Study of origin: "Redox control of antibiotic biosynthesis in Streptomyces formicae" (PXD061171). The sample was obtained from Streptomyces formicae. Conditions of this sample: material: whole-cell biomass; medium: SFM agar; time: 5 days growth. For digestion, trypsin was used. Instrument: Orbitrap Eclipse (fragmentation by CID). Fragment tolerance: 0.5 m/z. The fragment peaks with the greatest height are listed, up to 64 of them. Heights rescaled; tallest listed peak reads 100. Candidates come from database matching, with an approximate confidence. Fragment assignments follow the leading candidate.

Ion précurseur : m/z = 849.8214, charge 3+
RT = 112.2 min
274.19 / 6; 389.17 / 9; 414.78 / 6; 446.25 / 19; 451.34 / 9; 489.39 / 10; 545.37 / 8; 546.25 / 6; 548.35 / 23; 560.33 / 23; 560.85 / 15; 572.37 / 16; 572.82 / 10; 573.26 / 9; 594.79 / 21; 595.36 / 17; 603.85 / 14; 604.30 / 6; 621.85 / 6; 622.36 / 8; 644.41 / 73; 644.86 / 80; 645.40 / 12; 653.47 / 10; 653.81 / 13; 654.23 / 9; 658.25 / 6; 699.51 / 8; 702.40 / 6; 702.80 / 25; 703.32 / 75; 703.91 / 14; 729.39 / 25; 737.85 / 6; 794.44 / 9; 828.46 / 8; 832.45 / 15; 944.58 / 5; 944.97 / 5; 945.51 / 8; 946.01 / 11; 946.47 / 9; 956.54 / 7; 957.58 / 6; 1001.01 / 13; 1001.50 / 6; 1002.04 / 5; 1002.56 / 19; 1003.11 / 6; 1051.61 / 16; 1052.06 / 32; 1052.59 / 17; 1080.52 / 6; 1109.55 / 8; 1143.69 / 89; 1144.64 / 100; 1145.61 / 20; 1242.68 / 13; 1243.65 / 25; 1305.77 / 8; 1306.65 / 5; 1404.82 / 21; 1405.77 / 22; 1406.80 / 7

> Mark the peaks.
274.19 → y2 +VR
389.17 → y3 +D
446.25 → y4 +G
545.37 → y5 +V
658.25 → y6 +L
729.39 → y7 +A
1143.69 → y11
572.37 → y11++
1242.68 → y12 +V
622.36 → y12++
489.39 → b2 +[TMTpro]-AL
699.51 → b4 +PL
828.46 → b5 +E
956.54 → b6 +Q
1305.77 → b9 +YSV
653.47 → b9++
1404.82 → b10 +V
703.32 → b10++
946.01 → b15++
1002.56 → b16++ +L
1052.06 → b17++ +V
1306.65 → b9 iso1
1405.77 → b10 iso1

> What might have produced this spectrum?
1) [TMTpro]-ALPLEQYSVVPGFLALVGDVR (prob. 0.99)

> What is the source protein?
Methyltransferase (KY5_0115, A0A291Q0T4), residues 18 to 38.

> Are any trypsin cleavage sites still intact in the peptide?
None.

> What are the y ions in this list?
y2, y3, y4, y5, y6, y7, y11 and y12.